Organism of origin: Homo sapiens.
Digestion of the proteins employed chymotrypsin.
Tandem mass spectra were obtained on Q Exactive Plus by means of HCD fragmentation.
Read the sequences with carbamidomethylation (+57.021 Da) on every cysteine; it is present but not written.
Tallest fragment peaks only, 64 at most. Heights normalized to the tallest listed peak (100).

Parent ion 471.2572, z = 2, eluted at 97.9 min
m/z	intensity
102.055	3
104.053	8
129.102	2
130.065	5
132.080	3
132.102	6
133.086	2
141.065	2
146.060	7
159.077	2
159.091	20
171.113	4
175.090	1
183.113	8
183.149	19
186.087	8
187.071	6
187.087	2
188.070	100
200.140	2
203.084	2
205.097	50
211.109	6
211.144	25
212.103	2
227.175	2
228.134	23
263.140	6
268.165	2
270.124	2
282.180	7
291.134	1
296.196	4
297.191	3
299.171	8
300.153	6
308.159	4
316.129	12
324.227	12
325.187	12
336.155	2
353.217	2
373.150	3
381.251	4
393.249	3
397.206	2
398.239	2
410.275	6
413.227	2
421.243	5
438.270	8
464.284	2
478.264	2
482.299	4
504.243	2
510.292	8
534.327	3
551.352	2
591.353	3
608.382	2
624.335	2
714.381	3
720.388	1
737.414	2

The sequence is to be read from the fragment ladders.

With a charge of 2+, the precursor at m/z 471.2572 amounts to 940.500 Da as a neutral molecule.

y ions read from the C-terminal end; the starting point is water plus a proton (19.018):
y1 205.097: +186.079 = W
y ion 504.243: +299.146 = a gap that may be L/I + W (this step gives no order)
y ion 714.381: +210.138 = a gap that may be L/I + P (this step gives no order)
Gap from the last y ion to MH+: 227.13 = a gap that may be A + R, or L/I + N, or Q + V (this step gives no order)

b series, read from the N-terminus, beginning at a proton (1.007):
b2 228.134: +227.127 = a gap that may be A + R, or L/I + N, or Q + V (this step gives no order)
b3 325.187: +97.053 = P
b4 438.270: +113.083 = L/I
b5 551.352: +113.082 = L/I
b6 608.382: +57.030 = G
b7 737.414: +129.032 = E
Gap between the last b ion and the whole peptide (MH+, less water): 186.08 = W

These singly charged ions give only part of the sequence: [227.127]PLLGEW. L stands for leucine or isoleucine, which have the same mass.

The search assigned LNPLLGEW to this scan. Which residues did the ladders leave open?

LN weighs 227.127, for the gap of 227.127.
Whole peptide: calculated 940.502 Da, measured 940.500.

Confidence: 0.99
Ions assigned:
m/z 205.097: y1+
m/z 228.134: b2+
m/z 159.091: imm W
m/z 325.187: b3+
m/z 316.129: y2-H2O+
m/z 324.227: int(PLL)
m/z 510.292: int(PLLGE)
m/z 438.270: b4+
m/z 410.275: a4+
m/z 300.153: int(LGE)
m/z 211.109: b2-NH3+
m/z 421.243: b4-NH3+
m/z 381.251: int(PLLG)
m/z 308.159: b3-NH3+
m/z 102.055: imm E
m/z 714.381: y6+
m/z 534.327: b5-NH3+
m/z 373.150: y3-H2O+
m/z 591.353: b6-NH3+
m/z 297.191: a3+
m/z 608.382: b6+
m/z 200.140: a2+
m/z 187.087: y1-H2O+
m/z 551.352: b5+
m/z 737.414: b7+
m/z 504.243: y4+
m/z 720.388: b7-NH3+